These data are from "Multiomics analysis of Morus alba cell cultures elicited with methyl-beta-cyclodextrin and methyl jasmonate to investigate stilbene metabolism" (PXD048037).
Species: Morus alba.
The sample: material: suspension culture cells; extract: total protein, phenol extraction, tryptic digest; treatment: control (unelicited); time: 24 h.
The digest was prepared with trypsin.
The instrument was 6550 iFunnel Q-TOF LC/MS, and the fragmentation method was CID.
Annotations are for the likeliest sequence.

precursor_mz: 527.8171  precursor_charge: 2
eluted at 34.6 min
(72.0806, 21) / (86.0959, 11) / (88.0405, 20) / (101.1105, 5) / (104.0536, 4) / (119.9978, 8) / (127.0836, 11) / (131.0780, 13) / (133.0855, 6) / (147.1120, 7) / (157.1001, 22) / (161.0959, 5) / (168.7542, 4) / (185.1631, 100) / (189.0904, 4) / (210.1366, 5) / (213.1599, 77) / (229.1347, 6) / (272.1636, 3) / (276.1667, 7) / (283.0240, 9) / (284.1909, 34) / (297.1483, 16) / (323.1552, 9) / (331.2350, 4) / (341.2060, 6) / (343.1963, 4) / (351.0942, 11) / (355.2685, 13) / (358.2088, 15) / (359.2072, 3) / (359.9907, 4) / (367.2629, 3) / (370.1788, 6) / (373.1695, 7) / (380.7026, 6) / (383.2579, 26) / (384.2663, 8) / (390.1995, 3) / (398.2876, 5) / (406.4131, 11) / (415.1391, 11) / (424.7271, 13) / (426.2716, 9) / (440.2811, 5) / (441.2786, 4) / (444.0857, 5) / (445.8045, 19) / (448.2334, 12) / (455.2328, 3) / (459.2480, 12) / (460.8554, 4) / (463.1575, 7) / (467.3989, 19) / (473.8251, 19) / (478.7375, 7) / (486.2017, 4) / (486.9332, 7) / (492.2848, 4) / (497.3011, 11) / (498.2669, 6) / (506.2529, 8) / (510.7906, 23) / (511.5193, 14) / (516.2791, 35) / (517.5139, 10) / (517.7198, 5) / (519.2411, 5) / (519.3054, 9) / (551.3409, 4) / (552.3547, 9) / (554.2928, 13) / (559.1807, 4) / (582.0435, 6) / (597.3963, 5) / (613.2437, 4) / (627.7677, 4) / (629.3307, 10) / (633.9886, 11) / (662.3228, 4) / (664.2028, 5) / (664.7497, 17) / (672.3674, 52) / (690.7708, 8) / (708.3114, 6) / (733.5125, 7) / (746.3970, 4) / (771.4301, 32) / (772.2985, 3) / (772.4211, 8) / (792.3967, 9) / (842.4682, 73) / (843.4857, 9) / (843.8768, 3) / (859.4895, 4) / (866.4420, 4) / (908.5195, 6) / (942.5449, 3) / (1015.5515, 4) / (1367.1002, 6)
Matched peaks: 147.11 = y1, 358.21 = y3, 459.25 = y4, 516.28 = y5, 672.37 = y7, 771.43 = y8, 842.47 = y9, 213.16 = b2, 284.19 = b3, 383.26 = b4, 440.28 = b5, 908.52 = b10, 498.27 = y5-18, 185.16 = a2, 355.27 = a4, 519.31 = precursor-17(2+), 72.08 = immonium V, 86.10 = immonium L/I
First choice: LVAVGVGTPNK
Probability: 0.99
Calculated monoisotopic mass: 1053.6182 Da; Bond coverage: 8 of 10; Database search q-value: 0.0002; From protein: Thioredoxin-like protein AAED1 (L484_012993, W9SJU5); Position in protein: 137-147; Order not fixed by the main ion series: L1-V2, P9-N10